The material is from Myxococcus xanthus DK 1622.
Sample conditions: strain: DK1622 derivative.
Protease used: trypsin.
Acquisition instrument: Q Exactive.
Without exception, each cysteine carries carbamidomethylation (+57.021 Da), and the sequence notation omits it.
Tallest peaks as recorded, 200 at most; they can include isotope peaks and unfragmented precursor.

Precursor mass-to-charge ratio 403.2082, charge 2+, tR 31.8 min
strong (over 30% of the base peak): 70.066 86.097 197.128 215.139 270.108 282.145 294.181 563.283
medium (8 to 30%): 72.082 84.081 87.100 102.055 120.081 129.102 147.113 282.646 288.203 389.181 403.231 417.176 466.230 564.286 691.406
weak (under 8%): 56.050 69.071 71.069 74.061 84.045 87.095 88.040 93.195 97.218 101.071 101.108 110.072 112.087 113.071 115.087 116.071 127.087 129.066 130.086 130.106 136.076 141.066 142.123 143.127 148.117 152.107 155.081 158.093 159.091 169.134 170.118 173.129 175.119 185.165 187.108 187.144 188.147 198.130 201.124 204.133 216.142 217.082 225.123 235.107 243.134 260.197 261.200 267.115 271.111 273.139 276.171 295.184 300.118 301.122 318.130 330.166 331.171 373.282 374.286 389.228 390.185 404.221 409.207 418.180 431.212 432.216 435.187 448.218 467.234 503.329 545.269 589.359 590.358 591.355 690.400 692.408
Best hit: ELPGDFK
Estimated confidence: 0.99
Molecular formula: C37H56N8O12
Precursor mass error: +0.1 ppm
Share of listed intensity explained: 74%
Bond coverage: 5 of 6
Protein: Beta sliding clamp (dnaN, Q1DFQ6)
Species: Myxococcus xanthus
Ion assignments:
70.07: imm P
71.07: imm P M+1
84.05: imm E-H2O
84.08: imm K-NH3
86.10: imm L/I
87.10: imm L/I M+1
88.04: imm D
101.11: imm K
102.06: a1
120.08: imm F
127.09: internal PG-CO
129.10: y1-H2O
130.09: y1-NH3
130.11: y1-H2O M+1
147.11: y1
148.12: y1 M+1
155.08: internal PG
215.14: a2
216.14: a2 M+1
225.12: b2-H2O
243.13: b2
270.11: internal PGD
271.11: internal PGD M+1
273.14: y5-H2O++
276.17: y2-H2O
282.15: y5++
282.65: y5++ M+1
294.18: y2
295.18: y2 M+1
409.21: y3
417.18: internal PGDF
418.18: internal PGDF M+1
448.22: y4-H2O
466.23: y4
467.23: y4 M+1
545.27: y5-H2O
563.28: y5
564.29: y5 M+1